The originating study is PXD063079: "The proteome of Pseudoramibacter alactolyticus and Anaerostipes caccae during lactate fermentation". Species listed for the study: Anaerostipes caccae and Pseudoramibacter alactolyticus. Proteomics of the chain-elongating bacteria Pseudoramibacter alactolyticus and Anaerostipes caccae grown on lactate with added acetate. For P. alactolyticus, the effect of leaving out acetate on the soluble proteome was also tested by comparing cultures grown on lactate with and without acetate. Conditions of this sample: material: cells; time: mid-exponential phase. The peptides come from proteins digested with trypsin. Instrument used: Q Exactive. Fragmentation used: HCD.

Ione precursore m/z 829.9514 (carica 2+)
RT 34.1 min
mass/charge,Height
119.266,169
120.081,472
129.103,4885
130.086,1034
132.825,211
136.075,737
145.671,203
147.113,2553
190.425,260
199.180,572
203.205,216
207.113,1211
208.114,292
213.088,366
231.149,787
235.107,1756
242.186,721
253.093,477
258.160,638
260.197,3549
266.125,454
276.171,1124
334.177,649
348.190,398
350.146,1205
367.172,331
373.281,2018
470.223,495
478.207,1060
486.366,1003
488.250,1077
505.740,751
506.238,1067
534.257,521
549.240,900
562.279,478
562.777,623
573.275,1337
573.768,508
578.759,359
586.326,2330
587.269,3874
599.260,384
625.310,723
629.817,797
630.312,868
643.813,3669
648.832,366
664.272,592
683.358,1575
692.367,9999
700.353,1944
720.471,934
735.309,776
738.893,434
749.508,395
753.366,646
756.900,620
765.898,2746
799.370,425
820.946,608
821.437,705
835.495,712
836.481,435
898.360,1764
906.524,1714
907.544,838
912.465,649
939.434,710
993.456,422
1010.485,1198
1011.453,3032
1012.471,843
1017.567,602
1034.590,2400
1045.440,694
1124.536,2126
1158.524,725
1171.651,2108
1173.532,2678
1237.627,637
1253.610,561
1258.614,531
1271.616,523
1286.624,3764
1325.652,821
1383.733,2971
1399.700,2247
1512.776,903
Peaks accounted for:
ion	m/z
y1 +K	147.113
y2 +L	260.197
y3 +L	373.281
y4 +L	486.366
y6 +AY	720.471
y7 +D	835.495
y8 +A	906.524
y9 +Q	1034.590
y10 +H	1171.651
y10^2+	586.326
y12 +PD	1383.733
y12^2+	692.367
y13^2+ +F	765.898
b2 +KF	276.171
b4 +PD	488.250
b5 +H	625.310
b6 +Q	753.366
b8 +AD	939.434
b8^2+	470.223
b9 +A	1010.485
b9^2+	505.740
b10 +Y	1173.532
b10^2+	587.269
b11 +L	1286.624
b11^2+	643.813
b12 +L	1399.700
b12^2+	700.353
b13 +L	1512.776
b13^2+	756.900
y1-H2O	129.103
y1-NH3	130.086
y2-H2O	242.186
y9-NH3	1017.567
y12-H2O^2+	683.358
b2-H2O	258.160
b9-NH3	993.456
b10-NH3^2+	578.759
precursor-H2O^2+	820.946
precursor-NH3^2+	821.437
internal AY-CO	207.113
internal PD	213.088
internal AY	235.107
internal DH	253.093
internal HQ	266.125
internal AYL	348.190
internal PDH	350.146
internal PDHQ	478.207
internal PDHQA	549.240
internal PDHQAD	664.272
imm F	120.081
imm Y	136.075
internal AY-CO isotope	208.114
Candidates:
- KFPDHQADAYLLLK - near certain, 99%
Mods: none
Calculated monoisotopic mass: 1657.8828 Da
Error: +3.3 ppm
Intensity explained: 76%
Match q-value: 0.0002
Protein match: Glycolate oxidase, subunit GlcD (ANACAC_01353, B0MCR1)
Protein's organism: Anaerostipes caccae
Order taken from the database: P3-D4